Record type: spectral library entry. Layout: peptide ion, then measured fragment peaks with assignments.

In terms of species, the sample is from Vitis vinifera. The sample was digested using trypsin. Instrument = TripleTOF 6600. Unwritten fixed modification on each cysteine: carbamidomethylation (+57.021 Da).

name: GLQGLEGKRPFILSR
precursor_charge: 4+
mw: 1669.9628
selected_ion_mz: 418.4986
ions:
  101.072: 11  # Q immonium
  120.075: 2
  143.119: 83  # a2
  158.095: 3  # y1-NH3
  171.113: 15  # b2
  175.120: 3  # y1
  186.088: 8  # int(QG)
  245.122: 2  # y2-NH3
  282.151: 3  # b3-NH3
  299.175: 3  # b3
  300.183: 2
  347.202: 6
  375.242: 3  # y3
  376.229: 3
  395.906: 3
  404.245: 2  # y14^4
  404.503: 2
  458.280: 28  # y12^3
  458.606: 8  # y12^3+i
  458.623: 11
  463.300: 4
  488.311: 3  # y4
  494.959: 42
  494.970: 41
  495.290: 100
  495.947: 13
  495.982: 3
  500.969: 35  # y13^3
  501.307: 38  # y13^3+i
  501.633: 19  # y13^3+2i
  537.340: 29  # y9^2
  592.849: 3  # y10-H2O^2
  601.854: 17  # y10^2
  601.863: 13
  602.633: 2
  658.401: 4  # y11^2
  658.968: 3
  686.905: 10  # y12^2
  687.419: 4
  732.453: 9  # y6
Conf.: confident

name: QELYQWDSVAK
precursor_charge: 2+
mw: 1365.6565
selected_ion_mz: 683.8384
ions:
  119.048: 5
  129.101: 18  # y1-H2O
  136.075: 100  # Y immonium
  147.114: 9  # y1
  159.074: 9
  159.090: 5  # W immonium
  187.112: 9
  195.072: 14
  218.150: 32  # y2
  230.109: 14  # a2
  230.122: 14
  241.080: 14  # b2-NH3
  258.105: 32  # b2
  292.125: 9  # int(YQ)
  302.127: 9
  353.184: 14  # y6^2
  354.169: 21  # b3-NH3
  371.187: 14  # b3
  371.205: 9
  404.253: 35  # y4
  482.166: 9
  519.269: 18  # y5
  580.240: 14
  593.226: 9  # int(YQWD)
  644.306: 9  # b5-H2O
  674.846: 45  # precursor-H2O^2
  675.321: 18  # precursor-NH3^2
  705.365: 43  # y6
  816.382: 18  # y7-NH3
  817.396: 9  # y7-NH3+i
  833.388: 22
  833.411: 36  # y7
  996.461: 39
  996.490: 29  # y8
  996.522: 34
  1008.507: 9
  1032.415: 14  # b8-H2O
  1109.562: 24  # y9
  1110.548: 18  # y9+i
  1236.846: 9
Conf.: confident

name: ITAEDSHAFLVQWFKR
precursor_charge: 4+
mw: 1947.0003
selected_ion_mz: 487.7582
ions:
  101.072: 10  # Q immonium
  110.072: 10  # H immonium
  120.076: 10
  142.125: 26
  145.099: 26  # int(TA-CO)
  159.088: 10
  173.086: 10
  173.094: 26  # int(TA)
  175.163: 10
  187.146: 35  # a2
  213.124: 10
  215.128: 18
  215.142: 35  # b2
  228.137: 10  # int(VQ)
  272.189: 10
  296.134: 10  # int(SHA)
  427.194: 10
  432.246: 10  # y6^2
  450.289: 26  # y3
  483.498: 10  # precursor-NH3^4
  512.200: 10
  540.185: 10
  570.296: 10
  578.629: 85  # y14^3
  578.990: 26
  606.646: 10
  612.311: 35  # y15^3
  612.323: 26
  612.651: 100
  636.359: 60  # y4
  636.393: 35
  764.415: 26  # y5
  764.446: 26
  831.976: 35
  832.415: 18
  832.925: 26
  863.516: 18  # y6
  864.515: 18  # y6+i
  972.453: 18  # b9
  1123.611: 18  # y8
Conf.: confident

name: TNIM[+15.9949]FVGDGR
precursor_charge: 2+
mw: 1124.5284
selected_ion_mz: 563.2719
ions:
  129.061: 8
  129.067: 8
  136.076: 6
  171.079: 9
  172.073: 9
  175.138: 8
  180.102: 13
  199.068: 9  # b2-NH3
  216.096: 100  # b2
  232.140: 90  # y2
  261.126: 7  # int(IM[+15.9949])
  284.155: 7
  329.181: 21  # b3
  367.208: 7
  404.185: 59  # y4
  455.745: 7
  459.190: 8  # b4-NH3
  476.217: 22  # b4
  503.251: 59
  503.260: 44  # y5
  503.280: 13
  504.235: 8  # y9-NH3^2
  623.286: 11  # b5
  650.318: 84
  650.329: 78  # y6
  722.339: 13  # b6
  733.369: 43  # y7-CH4SO
  734.362: 8  # y7-CH4SO+i
  797.357: 65  # y7
  797.381: 39
  846.383: 8
  846.437: 12  # y8-CH4SO
  846.461: 10
  846.466: 12
  910.437: 23  # y8
  910.495: 11
  971.454: 10
  1035.458: 21
  1035.539: 8
  1036.447: 9
Conf.: confident